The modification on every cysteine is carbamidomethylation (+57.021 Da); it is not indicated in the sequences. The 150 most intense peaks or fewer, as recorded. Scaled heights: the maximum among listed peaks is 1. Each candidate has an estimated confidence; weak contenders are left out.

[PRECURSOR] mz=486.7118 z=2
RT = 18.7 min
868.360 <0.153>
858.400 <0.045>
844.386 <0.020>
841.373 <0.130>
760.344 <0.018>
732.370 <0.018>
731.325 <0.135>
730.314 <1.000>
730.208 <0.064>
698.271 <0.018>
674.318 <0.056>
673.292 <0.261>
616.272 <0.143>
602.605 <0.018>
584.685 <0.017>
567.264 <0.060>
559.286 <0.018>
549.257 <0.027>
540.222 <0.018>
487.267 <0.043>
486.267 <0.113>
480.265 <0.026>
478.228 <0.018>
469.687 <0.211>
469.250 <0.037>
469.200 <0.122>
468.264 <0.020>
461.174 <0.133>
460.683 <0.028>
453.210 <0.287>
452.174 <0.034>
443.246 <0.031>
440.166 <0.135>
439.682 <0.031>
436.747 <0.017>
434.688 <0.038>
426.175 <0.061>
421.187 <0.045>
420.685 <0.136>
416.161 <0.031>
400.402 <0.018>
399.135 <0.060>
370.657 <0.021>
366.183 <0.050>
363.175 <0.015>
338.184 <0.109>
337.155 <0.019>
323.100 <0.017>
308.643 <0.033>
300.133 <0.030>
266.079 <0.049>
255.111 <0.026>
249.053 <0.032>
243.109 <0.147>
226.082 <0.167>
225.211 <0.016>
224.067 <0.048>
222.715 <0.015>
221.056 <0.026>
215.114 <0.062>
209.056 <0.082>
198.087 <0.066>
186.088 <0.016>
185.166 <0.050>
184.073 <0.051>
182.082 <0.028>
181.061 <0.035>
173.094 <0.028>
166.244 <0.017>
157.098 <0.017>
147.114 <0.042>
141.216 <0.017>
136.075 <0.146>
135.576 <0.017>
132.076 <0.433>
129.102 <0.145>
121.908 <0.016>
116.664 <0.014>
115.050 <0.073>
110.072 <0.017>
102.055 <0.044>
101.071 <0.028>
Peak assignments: y1 182.082; y2 338.184; y3 453.210; y4 616.272; y4²⁺ 308.643; y5 673.292; y5²⁺ 337.155; y6 730.314; b2 243.109; b3 300.133; y7-H2O²⁺ 420.685; b2-NH3 226.082; a2 215.114; internal GG 115.050; internal QG 186.088; imm Q 101.071; imm Y 136.075; y7-H2O²⁺+i 421.187
Top hit: NQGGYDRY (0.99)
PTMs: none
Molecular formula: C41H57N13O15
Precursor error: -0.7 ppm
Intensity explained: 44%
Protein: RNA-binding protein 3 (RBM3, P98179)
Protein's organism: Homo sapiens
Precursor neutral mass: 971.409 Da
Residues the ladder does not order: N1-Q2

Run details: The sample comes from Homo sapiens. The spectra were recorded with HCD fragmentation.